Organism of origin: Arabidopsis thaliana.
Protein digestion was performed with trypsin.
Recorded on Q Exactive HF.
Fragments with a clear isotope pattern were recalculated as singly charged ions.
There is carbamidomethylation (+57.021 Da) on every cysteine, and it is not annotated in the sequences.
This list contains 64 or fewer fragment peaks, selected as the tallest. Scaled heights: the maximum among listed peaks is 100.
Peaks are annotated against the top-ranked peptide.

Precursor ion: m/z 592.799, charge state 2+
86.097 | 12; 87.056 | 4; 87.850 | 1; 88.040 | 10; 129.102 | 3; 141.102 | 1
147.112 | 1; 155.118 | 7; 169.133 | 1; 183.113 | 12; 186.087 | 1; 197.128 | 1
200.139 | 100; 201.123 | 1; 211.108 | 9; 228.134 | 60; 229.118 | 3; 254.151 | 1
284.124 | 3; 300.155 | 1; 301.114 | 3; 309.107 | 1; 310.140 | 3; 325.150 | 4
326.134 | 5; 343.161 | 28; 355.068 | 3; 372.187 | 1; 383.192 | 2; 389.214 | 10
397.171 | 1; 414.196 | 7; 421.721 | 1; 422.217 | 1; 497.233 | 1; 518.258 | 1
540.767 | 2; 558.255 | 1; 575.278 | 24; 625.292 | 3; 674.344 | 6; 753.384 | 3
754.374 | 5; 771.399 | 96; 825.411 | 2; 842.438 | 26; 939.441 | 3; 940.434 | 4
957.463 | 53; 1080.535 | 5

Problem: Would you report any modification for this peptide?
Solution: No modifications to list.

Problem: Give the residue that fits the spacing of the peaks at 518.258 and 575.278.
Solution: The gap amounts to 57.020; the matching residue is glycine (G) at residue mass 57.021.

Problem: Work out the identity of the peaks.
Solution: 200.139: a2, 771.399: y7, 228.134: b2, 957.463: y9, 343.161: b3, 842.438: y8, 575.278: y5, 86.097: Imm-L/I, 389.214: y3, 88.040: Imm-D, 211.108: b2-NH3, 414.196: b4, 674.344: y6, 326.134: b3-NH3, 754.374: y7-NH3, 940.434: y9-NH3, 87.056: a1, 325.150: b3-H2O, 129.102: y1-H2O, 284.124: internal-DAP, 229.118: internal-LD, 753.384: y7-H2O, 301.114: internal-GEN, 625.292: internal-PVGENQ, 825.411: y8-NH3, 383.192: internal-DAPV, 497.233: internal-PVGEN, 147.112: y1, 518.258: y4, 197.128: internal-PV, 201.123: internal-LD-CO, 372.187: y3-NH3, 558.255: y5-NH3, 300.155: internal-LDA, 169.133: internal-PV-CO, 421.721: y8++, 397.171: b4-NH3, 254.151: internal-PVG

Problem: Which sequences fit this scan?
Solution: NLDAPVGENQK, probability 0.99

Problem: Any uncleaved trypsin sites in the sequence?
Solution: Missed cleavages: none.

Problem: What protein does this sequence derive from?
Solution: Probable phosphoinositide phosphatase SAC9 (SAC9, Q7XZU0), residues 324 to 334; it is shared, with other genes numbering 4.

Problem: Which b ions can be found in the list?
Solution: b2, b3 and b4.